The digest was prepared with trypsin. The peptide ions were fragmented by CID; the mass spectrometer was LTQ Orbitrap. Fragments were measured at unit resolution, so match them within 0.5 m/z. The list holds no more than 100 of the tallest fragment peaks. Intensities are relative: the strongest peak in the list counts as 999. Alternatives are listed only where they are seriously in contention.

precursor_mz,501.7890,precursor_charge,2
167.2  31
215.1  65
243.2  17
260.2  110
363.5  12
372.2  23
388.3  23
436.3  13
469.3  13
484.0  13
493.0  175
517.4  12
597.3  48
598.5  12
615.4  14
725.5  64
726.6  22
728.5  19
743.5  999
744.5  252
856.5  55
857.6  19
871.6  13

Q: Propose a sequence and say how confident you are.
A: MKPEEIKK - 0.99

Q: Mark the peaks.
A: 260.2: b2, 372.2: y6 2+, 388.3: y3, 469.3: b4-NH3, 493.0: p-H2O 2+, 597.3: b5-H2O, 615.4: b5, 725.5: y6-H2O, 728.5: b6, 743.5: y6, 744.5: y6 13C, 856.5: b7, 857.6: b7 13C

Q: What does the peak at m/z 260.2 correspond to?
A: m/z 260.2 represents b2, namely the first 2 residues (MK), charge 1+.